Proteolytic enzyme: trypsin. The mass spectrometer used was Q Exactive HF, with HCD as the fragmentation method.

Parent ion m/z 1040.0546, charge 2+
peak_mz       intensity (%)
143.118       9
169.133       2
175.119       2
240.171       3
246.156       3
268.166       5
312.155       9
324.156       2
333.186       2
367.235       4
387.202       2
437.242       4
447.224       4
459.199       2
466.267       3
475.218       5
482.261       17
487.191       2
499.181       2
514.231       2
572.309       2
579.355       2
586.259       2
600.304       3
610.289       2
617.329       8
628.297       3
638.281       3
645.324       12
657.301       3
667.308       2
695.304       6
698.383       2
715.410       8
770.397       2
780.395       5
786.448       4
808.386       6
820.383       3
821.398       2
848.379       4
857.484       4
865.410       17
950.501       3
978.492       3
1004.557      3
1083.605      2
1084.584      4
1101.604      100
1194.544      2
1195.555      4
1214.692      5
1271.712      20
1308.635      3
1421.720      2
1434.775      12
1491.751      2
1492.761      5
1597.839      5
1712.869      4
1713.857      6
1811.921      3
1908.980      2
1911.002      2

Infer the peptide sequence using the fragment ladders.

The neutral mass calculated from the precursor m/z 1040.0546 and charge 2+ is 2078.095 Da.

y ladder, starting at 19.018 for water plus a proton, read from the C-terminus:
y1 175.119: +156.101 = R
y3 333.186: +158.067 = a gap (could be A + S, or G + T, in either order)
y(n) 715.410: +382.224 = an unresolved gap
y(n) 786.448: +71.038 = A
y(n) 857.484: +71.036 = A
y(n) 1004.557: +147.073 = F
y(n) 1101.604: +97.047 = P
y(n) 1214.692: +113.088 = L/I
y(n) 1271.712: +57.020 = G
y(n) 1434.775: +163.063 = Y
y(n) 1597.839: +163.064 = Y
y(n) 1712.869: +115.030 = D
y(n) 1811.921: +99.052 = V
y(n) 1908.980: +97.059 = P
The gap from the last y ion to the whole peptide (MH+) is 170.12, which corresponds to L/I with the terminal +57.02

Reading the b ions from the N-terminus, with a proton (1.007) as the start:
b(n) 268.166: +267.159 = an unresolved gap
b(n) 367.235: +99.069 = V
b(n) 482.261: +115.026 = D
b(n) 645.324: +163.063 = Y
b(n) 808.386: +163.062 = Y
b(n) 865.410: +57.024 = G
b(n) 978.492: +113.082 = L/I

These singly charged ions give only part of the sequence: (cam)-LPVDYYGLPFAA[382.224][158.067]R. L stands for leucine or isoleucine, which have the same mass.

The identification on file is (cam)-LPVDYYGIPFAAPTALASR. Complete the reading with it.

382.224 Da is PTAL, whose residues add up to 382.222.
158.067 Da is AS, whose residues add up to 158.069.
The whole peptide comes to 2078.084 Da, against 2078.095 measured.

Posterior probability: 90%
Identified fragments: {"a1": 143.118, "y1": 175.119, "a2": 240.171, "b2": 268.166, "internal-PVD": 312.155, "y3": 333.186, "b3": 367.235, "internal-PFAA": 387.202, "internal-PVDY": 475.218, "b4": 482.261, "internal-DYYG": 499.181, "a5": 617.329, "internal-PVDYY": 638.281, "b5": 645.324, "internal-PVDYYG": 695.304, "y7-NH3": 698.383, "y7": 715.410, "a6": 780.395, "y8": 786.448, "b6": 808.386, "y9": 857.484, "b7": 865.410, "a8": 950.501, "b8": 978.492, "y10": 1004.557, "y11-H2O": 1083.605, "y11-NH3": 1084.584, "y11": 1101.604, "y12": 1214.692, "y13": 1271.712, "y14": 1434.775, "y15": 1597.839, "y16": 1712.869, "y17": 1811.921, "y18": 1908.980}